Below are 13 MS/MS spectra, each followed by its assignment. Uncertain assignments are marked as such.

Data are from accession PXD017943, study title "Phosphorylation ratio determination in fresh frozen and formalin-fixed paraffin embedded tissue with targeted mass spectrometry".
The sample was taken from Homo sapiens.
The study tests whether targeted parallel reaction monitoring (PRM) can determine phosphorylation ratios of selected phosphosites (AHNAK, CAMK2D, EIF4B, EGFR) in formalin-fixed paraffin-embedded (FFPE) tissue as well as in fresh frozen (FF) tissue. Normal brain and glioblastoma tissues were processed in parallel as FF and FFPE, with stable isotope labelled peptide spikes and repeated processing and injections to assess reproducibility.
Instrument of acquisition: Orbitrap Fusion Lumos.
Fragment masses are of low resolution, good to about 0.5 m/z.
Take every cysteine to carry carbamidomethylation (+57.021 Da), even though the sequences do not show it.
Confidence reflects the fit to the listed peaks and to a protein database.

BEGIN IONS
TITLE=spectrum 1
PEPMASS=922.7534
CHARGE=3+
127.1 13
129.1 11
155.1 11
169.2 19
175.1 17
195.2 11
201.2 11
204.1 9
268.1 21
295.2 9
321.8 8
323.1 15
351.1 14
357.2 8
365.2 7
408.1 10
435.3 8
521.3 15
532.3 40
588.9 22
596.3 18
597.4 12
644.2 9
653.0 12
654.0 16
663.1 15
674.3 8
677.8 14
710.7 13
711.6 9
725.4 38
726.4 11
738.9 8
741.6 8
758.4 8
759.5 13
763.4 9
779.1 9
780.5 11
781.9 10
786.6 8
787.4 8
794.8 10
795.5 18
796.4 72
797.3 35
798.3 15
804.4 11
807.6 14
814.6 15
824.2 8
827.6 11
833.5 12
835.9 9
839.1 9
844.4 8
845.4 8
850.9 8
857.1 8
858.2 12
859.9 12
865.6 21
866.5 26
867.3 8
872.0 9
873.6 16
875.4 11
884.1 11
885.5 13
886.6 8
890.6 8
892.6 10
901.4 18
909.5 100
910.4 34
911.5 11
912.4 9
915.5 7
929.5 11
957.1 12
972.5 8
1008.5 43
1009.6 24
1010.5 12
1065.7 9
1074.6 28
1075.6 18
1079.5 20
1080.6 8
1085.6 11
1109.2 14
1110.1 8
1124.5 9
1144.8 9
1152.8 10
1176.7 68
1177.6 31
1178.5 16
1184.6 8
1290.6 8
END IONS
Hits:
1. IGPPSS[+79.9663]PSATDKEENPAVLAENCFR [favoured]
2. IGPPS[+79.9663]SPSATDKEENPAVLAENCFR [outside chance]
3. IGPPSSPSAT[+79.9663]DKEENPAVLAENCFR [outside chance]
4. IGPPSSPS[+79.9663]ATDKEENPAVLAENCFR [outside chance]
Protein: Protein EFR3 homolog A (EFR3A, Q14156); Taxon: Homo sapiens; Measured neutral mass: 2765.238 Da
Marked peaks for the first candidate: 175.1 -> y1+, 268.1 -> b3+, 365.2 -> b4+, 435.3 -> b5-NH3+, 521.3 -> b6-H3PO4+, 588.9 -> y10++, 596.3 -> y4+, 674.3 -> b13++, 725.4 -> y5+, 726.4 -> y5+ isotope, 738.9 -> b14++, 796.4 -> y6+, 797.3 -> y6+ isotope, 839.1 -> y14++, 844.4 -> b16++, 909.5 -> y7+, 910.4 -> y7+ isotope, 929.5 -> b18++, 972.5 -> b20-H3PO4++, 1008.5 -> y8+, 1009.6 -> y8+ isotope, 1074.6 -> y19++, 1079.5 -> y9+, 1080.6 -> y9+ isotope, 1109.2 -> y20-H3PO4++, 1176.7 -> y10+, 1177.6 -> y10+ isotope, 1290.6 -> y11+

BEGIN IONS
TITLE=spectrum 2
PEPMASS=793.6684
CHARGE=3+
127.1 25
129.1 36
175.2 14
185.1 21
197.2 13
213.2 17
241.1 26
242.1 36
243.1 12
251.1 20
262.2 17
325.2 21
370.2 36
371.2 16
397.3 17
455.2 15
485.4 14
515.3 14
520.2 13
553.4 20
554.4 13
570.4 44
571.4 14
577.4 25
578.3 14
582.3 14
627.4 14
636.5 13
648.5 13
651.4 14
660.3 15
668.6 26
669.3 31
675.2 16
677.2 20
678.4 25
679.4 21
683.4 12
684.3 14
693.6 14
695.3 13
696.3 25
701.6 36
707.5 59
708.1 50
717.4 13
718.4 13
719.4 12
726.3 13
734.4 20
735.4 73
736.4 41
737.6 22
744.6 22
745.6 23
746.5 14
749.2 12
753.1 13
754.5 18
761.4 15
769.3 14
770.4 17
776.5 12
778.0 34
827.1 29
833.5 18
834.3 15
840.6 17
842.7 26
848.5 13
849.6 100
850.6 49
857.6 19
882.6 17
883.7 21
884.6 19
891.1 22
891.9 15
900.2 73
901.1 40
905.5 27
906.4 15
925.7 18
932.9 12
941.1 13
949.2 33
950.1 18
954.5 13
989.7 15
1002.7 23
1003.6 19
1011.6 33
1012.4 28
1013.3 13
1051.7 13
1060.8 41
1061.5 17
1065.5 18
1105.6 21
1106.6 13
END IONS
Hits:
1. GSDPGTS[+79.9663]PPHLSTCGLGTGEESR [probable]
Monoisotopic mass: 2377.9846 Da; Share of listed intensity explained: 28%; Protein: Serine/threonine-protein kinase WNK2 (WNK2, Q9Y3S1); Taxon: Homo sapiens; Measured neutral mass: 2377.983 Da
Marked peaks: 127.1 -> b2-H2O+, 175.2 -> y1+, 242.1 -> b3-H2O+, 262.2 -> y2+, 515.3 -> b6+, 520.2 -> y4+, 577.4 -> y5+, 627.4 -> y12++, 678.4 -> y6+, 707.5 -> y20+++, 717.4 -> b15-H3PO4++ or y7-H2O+, 735.4 -> y7+, 736.4 -> y7+ isotope, 848.5 -> y8+, 849.6 -> y16++, 905.5 -> y9+, 906.4 -> y9+ isotope, 932.9 -> y17++, 1011.6 -> y20-H3PO4++ or y19++, 1060.8 -> y20++, 1065.5 -> y10+

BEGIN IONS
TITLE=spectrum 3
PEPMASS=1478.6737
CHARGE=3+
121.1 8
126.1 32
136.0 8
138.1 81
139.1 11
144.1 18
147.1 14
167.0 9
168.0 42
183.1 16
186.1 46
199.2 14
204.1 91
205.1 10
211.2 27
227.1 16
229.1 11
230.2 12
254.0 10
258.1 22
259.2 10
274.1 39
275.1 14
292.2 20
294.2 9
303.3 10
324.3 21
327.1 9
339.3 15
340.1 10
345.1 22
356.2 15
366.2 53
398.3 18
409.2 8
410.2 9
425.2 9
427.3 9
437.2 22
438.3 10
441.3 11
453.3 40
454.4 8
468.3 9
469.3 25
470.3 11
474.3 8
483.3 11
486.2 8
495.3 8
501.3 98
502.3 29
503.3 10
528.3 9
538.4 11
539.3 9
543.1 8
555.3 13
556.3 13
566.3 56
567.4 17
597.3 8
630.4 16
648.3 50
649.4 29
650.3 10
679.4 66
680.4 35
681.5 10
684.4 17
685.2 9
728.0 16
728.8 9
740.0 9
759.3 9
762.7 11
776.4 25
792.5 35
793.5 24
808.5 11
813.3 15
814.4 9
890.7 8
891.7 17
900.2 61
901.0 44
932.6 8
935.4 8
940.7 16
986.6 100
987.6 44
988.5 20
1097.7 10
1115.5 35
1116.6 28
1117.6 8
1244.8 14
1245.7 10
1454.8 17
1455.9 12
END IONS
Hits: no reliable match
Measured neutral mass: 4432.999 Da

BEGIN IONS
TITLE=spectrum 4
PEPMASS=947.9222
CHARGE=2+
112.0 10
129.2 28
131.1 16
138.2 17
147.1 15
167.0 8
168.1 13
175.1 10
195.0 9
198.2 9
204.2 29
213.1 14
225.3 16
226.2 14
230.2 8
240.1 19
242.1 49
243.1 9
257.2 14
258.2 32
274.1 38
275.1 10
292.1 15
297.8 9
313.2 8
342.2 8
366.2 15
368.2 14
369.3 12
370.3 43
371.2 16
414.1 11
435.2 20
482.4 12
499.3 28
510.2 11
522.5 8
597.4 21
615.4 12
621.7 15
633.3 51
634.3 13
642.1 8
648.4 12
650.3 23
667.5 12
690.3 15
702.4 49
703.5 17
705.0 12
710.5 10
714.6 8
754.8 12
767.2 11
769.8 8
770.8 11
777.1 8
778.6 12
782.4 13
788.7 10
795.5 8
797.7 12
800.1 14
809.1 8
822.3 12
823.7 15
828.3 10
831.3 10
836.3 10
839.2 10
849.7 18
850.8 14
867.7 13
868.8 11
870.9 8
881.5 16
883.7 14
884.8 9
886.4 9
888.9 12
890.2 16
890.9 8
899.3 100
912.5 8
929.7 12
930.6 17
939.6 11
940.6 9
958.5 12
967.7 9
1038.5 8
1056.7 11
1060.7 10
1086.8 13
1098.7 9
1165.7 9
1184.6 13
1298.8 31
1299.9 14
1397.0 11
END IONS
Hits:
1. LQQEPDGAGAKS[+79.9663]PTCQK [secure]
Monoisotopic mass: 1893.8292 Da; Share of listed intensity explained: 36%; Protein: Diacylglycerol kinase zeta (DGKZ, Q13574); Taxon: Homo sapiens; Measured neutral mass: 1893.830 Da
Marked peaks: 129.2 -> y1-H2O+, 147.1 -> y1+, 242.1 -> b2+, 257.2 -> y2-H2O+, 258.2 -> y2-NH3+, 342.2 -> a3+, 370.3 -> b3+, 435.2 -> y3+, 499.3 -> b4+, 633.3 -> y5+, 634.3 -> y5+ isotope, 642.1 -> y12-NH3++, 702.4 -> y6-H3PO4+, 703.5 -> y6-H3PO4+ isotope, 899.3 -> precursor-H3PO4++, 958.5 -> y9-H3PO4+, 1038.5 -> y9-H2O+, 1184.6 -> y11+, 1298.8 -> y13-H3PO4+, 1299.9 -> y13-H3PO4+ isotope

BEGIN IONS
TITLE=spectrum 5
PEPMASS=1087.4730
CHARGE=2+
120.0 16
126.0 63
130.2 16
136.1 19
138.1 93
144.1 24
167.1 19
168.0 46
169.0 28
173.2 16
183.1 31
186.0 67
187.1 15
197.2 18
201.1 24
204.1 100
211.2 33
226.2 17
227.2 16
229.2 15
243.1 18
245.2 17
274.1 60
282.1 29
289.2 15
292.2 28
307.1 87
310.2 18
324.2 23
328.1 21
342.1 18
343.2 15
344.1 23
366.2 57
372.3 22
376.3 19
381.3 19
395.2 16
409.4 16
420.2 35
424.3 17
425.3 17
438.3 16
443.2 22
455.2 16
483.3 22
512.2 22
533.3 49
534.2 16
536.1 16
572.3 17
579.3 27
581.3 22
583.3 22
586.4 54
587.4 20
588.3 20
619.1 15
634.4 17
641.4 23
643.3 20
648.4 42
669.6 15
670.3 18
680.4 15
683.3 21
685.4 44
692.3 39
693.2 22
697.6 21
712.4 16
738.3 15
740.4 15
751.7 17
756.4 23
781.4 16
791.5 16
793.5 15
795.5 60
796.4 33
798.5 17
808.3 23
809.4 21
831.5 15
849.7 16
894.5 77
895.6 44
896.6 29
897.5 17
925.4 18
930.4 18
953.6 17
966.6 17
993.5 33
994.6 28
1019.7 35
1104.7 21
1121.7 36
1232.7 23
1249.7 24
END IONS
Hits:
1. ESS[+79.9663]PDDDVQQVVFDLICK [probable]
2. ES[+79.9663]SPDDDVQQVVFDLICK [outside chance]
Monoisotopic mass: 2172.9286 Da; Share of listed intensity explained: 26%; Protein: Protein DOP1A (DOP1A, Q5JWR5); Taxon: Homo sapiens; Measured neutral mass: 2172.931 Da
Marked peaks for the first candidate: 120.0 -> imm. F, 289.2 -> y2-H2O+, 307.1 -> y2+, 366.2 -> b3-H2O+, 420.2 -> y3+, 533.3 -> y4+, 534.2 -> y4+ isotope, 648.4 -> y5+, 683.3 -> a6+, 795.5 -> y6+, 796.4 -> y6+ isotope, 808.3 -> b7-H2O+, 894.5 -> y7+, 895.6 -> y7+ isotope, 993.5 -> y8+, 1121.7 -> y9+, 1232.7 -> y10-NH3+, 1249.7 -> y10+

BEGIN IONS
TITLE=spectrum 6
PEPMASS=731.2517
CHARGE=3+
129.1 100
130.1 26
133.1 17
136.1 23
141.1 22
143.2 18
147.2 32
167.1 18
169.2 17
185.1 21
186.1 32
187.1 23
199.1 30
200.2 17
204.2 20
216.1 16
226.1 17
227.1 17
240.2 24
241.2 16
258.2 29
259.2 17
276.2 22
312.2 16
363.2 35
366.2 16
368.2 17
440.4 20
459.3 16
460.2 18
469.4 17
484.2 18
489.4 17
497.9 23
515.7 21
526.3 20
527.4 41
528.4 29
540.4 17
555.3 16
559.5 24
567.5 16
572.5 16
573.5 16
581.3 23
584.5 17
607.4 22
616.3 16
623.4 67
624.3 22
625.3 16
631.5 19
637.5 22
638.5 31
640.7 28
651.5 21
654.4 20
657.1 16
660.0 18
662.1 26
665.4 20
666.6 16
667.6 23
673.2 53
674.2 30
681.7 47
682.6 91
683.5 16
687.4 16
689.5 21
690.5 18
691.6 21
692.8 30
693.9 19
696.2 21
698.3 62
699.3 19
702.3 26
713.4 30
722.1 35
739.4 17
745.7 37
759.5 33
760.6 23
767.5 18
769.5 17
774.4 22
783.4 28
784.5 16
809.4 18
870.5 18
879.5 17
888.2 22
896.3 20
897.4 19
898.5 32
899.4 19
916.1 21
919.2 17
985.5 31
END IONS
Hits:
1. KGS[+79.9663]LDS[+79.9663]DNDDSDCPYSEK [favoured]
2. KGS[+79.9663]LDSDNDDS[+79.9663]DCPYSEK [outside chance]
Protein: Electrogenic sodium bicarbonate cotransporter 1 (SLC4A4, Q9Y6R1); Taxon: Homo sapiens; Measured neutral mass: 2190.733 Da
Marked peaks for the first candidate: 129.1 -> y1-H2O+, 136.1 -> imm. Y, 147.2 -> y1+, 169.2 -> b2-NH3+, 186.1 -> b2+, 258.2 -> y2-H2O+, 276.2 -> y2+, 363.2 -> y3+, 440.4 -> b8-H3PO4++, 489.4 -> b8++, 497.9 -> b9-H3PO4++, 526.3 -> y4+, 555.3 -> b10-H3PO4++, 581.3 -> b5+, 623.4 -> y5+, 624.3 -> y5+ isotope, 665.4 -> y11++, 783.4 -> y6+, 784.5 -> y6+ isotope, 898.5 -> y7+, 899.4 -> y7+ isotope, 985.5 -> y8+

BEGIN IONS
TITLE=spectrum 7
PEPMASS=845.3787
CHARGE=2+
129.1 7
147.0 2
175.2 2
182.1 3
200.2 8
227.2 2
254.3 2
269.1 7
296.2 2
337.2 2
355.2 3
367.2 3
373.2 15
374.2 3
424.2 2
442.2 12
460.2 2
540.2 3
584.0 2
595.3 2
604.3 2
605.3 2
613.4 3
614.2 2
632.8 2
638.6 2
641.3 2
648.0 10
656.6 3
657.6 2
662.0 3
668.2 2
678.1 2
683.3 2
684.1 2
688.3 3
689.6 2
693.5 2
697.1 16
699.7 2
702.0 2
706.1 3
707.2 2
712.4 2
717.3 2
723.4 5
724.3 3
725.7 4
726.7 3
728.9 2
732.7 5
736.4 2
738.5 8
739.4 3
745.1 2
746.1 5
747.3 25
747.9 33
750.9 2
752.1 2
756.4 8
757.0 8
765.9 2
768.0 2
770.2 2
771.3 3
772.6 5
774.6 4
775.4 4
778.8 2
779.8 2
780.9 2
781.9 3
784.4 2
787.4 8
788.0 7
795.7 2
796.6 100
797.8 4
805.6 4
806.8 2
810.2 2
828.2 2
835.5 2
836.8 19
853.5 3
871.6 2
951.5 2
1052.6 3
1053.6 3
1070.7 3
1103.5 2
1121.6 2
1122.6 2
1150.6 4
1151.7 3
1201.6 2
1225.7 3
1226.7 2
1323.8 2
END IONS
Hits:
1. GIPSS[+79.9663]GCRLT[+79.9663]KTPR [uncertain]
2. GIPSS[+79.9663]GCRLTKT[+79.9663]PR [outside chance]
3. GIPS[+79.9663]SGCRLT[+79.9663]KTPR [outside chance]
4. GIPS[+79.9663]SGCRLTKT[+79.9663]PR [outside chance]
Measured neutral mass: 1688.743 Da
Marked peaks for the first candidate: 175.2 -> y1+, 373.2 -> y3+, 374.2 -> y3+ isotope, 424.2 -> b5-H3PO4+, 641.3 -> b7-H3PO4+, 796.6 -> precursor-H3PO4++, 853.5 -> y7-H3PO4+, 1070.7 -> y9-H3PO4+, 1150.6 -> y9-H2O+

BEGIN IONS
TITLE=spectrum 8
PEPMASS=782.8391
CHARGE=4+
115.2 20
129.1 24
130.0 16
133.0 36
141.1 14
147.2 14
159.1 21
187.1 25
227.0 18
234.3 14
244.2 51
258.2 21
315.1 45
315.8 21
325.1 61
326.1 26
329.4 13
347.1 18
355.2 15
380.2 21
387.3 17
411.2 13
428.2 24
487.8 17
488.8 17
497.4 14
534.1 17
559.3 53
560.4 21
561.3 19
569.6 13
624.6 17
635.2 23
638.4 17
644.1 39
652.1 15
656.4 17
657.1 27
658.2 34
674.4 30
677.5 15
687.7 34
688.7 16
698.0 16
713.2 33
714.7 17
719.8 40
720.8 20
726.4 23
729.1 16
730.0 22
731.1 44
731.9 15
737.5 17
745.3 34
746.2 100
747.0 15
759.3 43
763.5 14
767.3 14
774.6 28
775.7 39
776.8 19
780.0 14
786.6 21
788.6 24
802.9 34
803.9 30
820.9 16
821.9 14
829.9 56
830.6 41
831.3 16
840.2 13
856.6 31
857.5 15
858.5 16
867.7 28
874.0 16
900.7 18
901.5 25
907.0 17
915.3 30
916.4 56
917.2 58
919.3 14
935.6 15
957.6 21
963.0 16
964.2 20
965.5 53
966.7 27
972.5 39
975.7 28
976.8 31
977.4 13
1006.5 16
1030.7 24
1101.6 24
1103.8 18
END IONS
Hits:
1. EGKLSEDGTTVS[+79.9663]PAADNPEM[+15.9949]SGGGAPAEETK [favoured]
2. EGKLSEDGTTVSPAADNPEM[+15.9949]S[+79.9663]GGGAPAEETK [outside chance]
3. EGKLSEDGTT[+79.9663]VSPAADNPEM[+15.9949]SGGGAPAEETK [outside chance]
4. EGKLSEDGT[+79.9663]TVSPAADNPEM[+15.9949]SGGGAPAEETK [outside chance]
Protein: Smoothelin-like protein 1 (SMTNL1, A8MU46); Taxon: Homo sapiens; Measured neutral mass: 3127.327 Da
Marked peaks for the first candidate: 147.2 -> y1+, 159.1 -> a2+, 187.1 -> b2+, 258.2 -> b5++, 315.1 -> b3+, 380.2 -> b7++, 411.2 -> b4-NH3+, 428.2 -> b4+, 559.3 -> b11++, 644.1 -> b6+, 674.4 -> y6+, 713.2 -> b15-H3PO4++, 745.3 -> y7+, 746.2 -> y15++, 759.3 -> b7+, 916.4 -> y10+, 917.2 -> b9+, 1006.5 -> y20++

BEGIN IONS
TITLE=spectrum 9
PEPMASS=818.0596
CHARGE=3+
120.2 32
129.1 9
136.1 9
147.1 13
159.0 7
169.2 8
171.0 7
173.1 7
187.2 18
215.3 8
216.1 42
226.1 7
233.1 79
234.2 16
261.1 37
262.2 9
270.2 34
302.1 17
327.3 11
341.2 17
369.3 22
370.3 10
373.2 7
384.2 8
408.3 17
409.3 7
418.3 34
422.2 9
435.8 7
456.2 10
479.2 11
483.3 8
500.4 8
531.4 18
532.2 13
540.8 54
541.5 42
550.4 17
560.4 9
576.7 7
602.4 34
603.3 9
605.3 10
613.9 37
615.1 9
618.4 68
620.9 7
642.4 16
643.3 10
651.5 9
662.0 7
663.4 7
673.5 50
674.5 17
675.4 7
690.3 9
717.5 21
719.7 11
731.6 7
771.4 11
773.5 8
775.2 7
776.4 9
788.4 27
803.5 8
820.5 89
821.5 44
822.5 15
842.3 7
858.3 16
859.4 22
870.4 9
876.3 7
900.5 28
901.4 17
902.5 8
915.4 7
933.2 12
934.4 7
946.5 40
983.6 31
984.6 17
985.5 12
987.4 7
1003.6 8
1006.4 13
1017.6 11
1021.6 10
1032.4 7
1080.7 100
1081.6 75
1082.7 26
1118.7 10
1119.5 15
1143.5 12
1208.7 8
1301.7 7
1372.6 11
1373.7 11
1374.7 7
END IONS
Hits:
1. IGVVGGCQEY[+79.9663]TGAPYFAAISALK [favoured]
2. IGVVGGCQEYT[+79.9663]GAPYFAAISALK [outside chance]
Protein: ATP-dependent (S)-NAD(P)H-hydrate dehydratase (NAXD, Q8IW45); Taxon: Homo sapiens; Measured neutral mass: 2451.157 Da
Marked peaks for the first candidate: 120.2 -> imm. F, 136.1 -> imm. Y, 147.1 -> y1+, 171.0 -> b2+, 270.2 -> b3+, 369.3 -> b4+, 408.3 -> b5-H2O+, 418.3 -> y4+, 483.3 -> b6+, 531.4 -> y5+, 540.8 -> y10++, 602.4 -> y6+, 603.3 -> y6+ isotope, 613.9 -> b11-H2O++, 642.4 -> b12-H2O++, 651.5 -> b12++, 673.5 -> y7+, 674.5 -> y7+ isotope, 771.4 -> b8+, 803.5 -> y8-NH3+, 820.5 -> y8+, 821.5 -> y8+ isotope, 900.5 -> b9+, 901.4 -> b9+ isotope, 983.6 -> y9+, 984.6 -> y9+ isotope, 1080.7 -> y10+, 1081.6 -> y10+ isotope, 1143.5 -> b10+, 1208.7 -> y12+, 1301.7 -> b12+, 1372.6 -> b13+, 1373.7 -> b13+ isotope

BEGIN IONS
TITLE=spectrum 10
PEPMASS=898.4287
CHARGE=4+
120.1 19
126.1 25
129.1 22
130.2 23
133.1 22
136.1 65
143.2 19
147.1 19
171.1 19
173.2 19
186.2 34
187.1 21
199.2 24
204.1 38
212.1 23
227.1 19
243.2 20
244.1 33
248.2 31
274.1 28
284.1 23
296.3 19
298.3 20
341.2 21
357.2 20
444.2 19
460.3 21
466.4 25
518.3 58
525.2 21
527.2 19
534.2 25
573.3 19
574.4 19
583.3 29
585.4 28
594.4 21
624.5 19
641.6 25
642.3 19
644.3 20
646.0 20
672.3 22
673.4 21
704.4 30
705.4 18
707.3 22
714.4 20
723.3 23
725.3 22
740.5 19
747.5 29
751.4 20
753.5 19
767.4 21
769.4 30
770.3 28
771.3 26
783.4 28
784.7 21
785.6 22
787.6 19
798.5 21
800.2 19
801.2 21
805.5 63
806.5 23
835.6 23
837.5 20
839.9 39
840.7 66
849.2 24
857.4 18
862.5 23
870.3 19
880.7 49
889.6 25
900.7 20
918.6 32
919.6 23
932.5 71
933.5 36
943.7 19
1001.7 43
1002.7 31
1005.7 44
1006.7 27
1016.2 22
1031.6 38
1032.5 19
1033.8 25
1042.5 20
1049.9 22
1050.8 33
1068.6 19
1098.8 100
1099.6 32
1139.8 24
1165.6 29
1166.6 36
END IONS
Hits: no reliable match
Measured neutral mass: 3589.686 Da

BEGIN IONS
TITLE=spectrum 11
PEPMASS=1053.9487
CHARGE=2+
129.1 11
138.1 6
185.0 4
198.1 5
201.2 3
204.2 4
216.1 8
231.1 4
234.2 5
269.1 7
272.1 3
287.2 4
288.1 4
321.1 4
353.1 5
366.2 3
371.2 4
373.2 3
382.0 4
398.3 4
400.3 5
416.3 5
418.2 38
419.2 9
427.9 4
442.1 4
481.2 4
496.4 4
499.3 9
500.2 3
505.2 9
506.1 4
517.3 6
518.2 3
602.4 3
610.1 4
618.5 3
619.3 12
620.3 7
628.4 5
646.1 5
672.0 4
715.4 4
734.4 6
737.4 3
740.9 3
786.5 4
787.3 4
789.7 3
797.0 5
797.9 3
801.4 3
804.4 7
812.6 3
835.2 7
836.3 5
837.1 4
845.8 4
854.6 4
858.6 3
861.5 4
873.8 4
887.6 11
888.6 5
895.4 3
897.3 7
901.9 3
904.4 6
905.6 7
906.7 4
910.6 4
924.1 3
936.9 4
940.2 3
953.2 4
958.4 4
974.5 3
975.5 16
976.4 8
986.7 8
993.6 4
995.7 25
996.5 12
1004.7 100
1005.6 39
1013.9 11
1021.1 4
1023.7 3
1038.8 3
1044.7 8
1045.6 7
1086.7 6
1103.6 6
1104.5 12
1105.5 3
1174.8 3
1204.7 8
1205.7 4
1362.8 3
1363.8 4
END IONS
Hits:
1. AGSAETESATKAS[+79.9663]TDNSPSSK picked at isotope +1 [probable]
Monoisotopic mass: 2104.8798 Da; Share of listed intensity explained: 46%; Measured neutral mass: 2105.883 Da (M+1 peak)
Marked peaks: 129.1 -> b2+, 198.1 -> b3-H2O+, 216.1 -> b3+, 234.2 -> y2+, 269.1 -> b4-H2O+, 287.2 -> b4+, 400.3 -> y4-H2O+, 416.3 -> b5+, 418.2 -> y4+, 419.2 -> y4+ isotope, 499.3 -> b6-H2O+, 505.2 -> y5+, 506.1 -> y5+ isotope, 517.3 -> b6+, 619.3 -> y6+, 628.4 -> b7-H2O+, 715.4 -> b8-H2O+, 734.4 -> y7+, 804.4 -> b9+, 904.4 -> y9-H3PO4+, 975.5 -> y10-H3PO4+, 976.4 -> y10-H3PO4+ isotope, 1004.7 -> precursor-H3PO4++, 1103.6 -> y11-H3PO4+, 1104.5 -> b12+, 1105.5 -> b12+ isotope, 1204.7 -> y12-H3PO4+, 1205.7 -> y12-H3PO4+ isotope

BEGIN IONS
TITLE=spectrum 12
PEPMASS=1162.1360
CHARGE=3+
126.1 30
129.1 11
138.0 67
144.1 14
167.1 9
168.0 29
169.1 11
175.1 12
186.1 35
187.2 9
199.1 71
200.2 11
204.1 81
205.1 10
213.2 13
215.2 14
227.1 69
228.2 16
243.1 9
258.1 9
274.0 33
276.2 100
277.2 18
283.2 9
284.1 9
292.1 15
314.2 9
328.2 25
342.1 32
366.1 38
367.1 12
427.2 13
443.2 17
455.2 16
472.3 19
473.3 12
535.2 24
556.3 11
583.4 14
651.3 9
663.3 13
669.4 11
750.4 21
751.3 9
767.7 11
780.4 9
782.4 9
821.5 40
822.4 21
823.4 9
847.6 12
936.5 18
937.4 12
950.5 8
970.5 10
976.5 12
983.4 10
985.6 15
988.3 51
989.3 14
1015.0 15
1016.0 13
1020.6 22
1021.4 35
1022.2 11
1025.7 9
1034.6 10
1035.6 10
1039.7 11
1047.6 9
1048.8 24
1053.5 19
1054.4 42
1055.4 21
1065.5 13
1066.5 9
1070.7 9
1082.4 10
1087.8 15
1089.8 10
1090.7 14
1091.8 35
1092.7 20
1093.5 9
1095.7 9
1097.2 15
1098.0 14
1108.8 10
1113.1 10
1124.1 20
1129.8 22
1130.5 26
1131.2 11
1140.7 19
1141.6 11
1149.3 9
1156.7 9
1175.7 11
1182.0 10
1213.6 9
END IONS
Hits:
1. LLTPDEIKQS[+79.9663]PDEFCHS[+79.9663]DFEDASQGSDTR [secure]
Monoisotopic mass: 3483.3851 Da; Share of listed intensity explained: 35%; Protein: BTB/POZ domain-containing protein KCTD16 (KCTD16, Q68DU8); Taxon: Homo sapiens; Measured neutral mass: 3483.386 Da
Marked peaks: 175.1 -> y1+, 199.1 -> a2+, 227.1 -> b2+, 276.2 -> y2+, 328.2 -> b3+, 535.2 -> y5+, 651.3 -> b6-H2O+, 663.3 -> y6+, 669.4 -> b6+, 750.4 -> y7+, 751.3 -> y7+ isotope, 782.4 -> b7+, 821.5 -> y8+, 822.4 -> y8+ isotope, 847.6 -> b14++ or y15-H3PO4++, 936.5 -> y9+, 937.4 -> y9+ isotope, 985.6 -> y17-H3PO4++, 1020.6 -> b9-H2O+, 1034.6 -> y17++, 1054.4 -> y27-H3PO4+++, 1065.5 -> y10+, 1066.5 -> y10+ isotope, 1091.8 -> y18++, 1129.8 -> precursor-H3PO4+++, 1140.7 -> y19++

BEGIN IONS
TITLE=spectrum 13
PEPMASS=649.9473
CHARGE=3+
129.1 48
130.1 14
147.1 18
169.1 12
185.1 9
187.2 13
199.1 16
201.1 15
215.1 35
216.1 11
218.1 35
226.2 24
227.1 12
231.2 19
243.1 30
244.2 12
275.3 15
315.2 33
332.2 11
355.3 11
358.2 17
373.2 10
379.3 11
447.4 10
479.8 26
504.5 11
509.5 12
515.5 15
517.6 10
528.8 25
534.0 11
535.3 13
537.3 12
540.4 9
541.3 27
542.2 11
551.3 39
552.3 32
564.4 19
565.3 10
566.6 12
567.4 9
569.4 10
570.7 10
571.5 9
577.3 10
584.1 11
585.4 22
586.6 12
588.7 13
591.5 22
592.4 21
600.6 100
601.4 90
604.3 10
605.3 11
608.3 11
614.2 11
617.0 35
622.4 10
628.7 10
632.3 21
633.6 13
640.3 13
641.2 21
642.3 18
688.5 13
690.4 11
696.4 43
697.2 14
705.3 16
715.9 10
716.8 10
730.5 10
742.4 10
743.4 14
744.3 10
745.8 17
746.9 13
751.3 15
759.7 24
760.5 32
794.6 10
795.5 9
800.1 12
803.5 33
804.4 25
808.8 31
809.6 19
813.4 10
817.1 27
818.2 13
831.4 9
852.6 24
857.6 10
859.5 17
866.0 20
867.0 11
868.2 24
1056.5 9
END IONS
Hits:
1. GCNPSGHTQS[+79.9663]VTTPEPAK [favoured]
2. GCNPSGHT[+79.9663]QSVTTPEPAK [outside chance]
Protein: Breast carcinoma-amplified sequence 1 (BCAS1, O75363); Taxon: Homo sapiens; Measured neutral mass: 1946.820 Da
Marked peaks for the first candidate: 129.1 -> y1-H2O+, 147.1 -> y1+, 218.1 -> y2+ or b2+, 315.2 -> y3+, 332.2 -> b3+, 541.3 -> y5+, 542.2 -> y5+ isotope, 569.4 -> y10++, 617.0 -> precursor-H3PO4+++, 688.5 -> y12++, 716.8 -> y13++, 743.4 -> y7+, 760.5 -> y14++, 808.8 -> y15++, 866.0 -> b16++ or y16++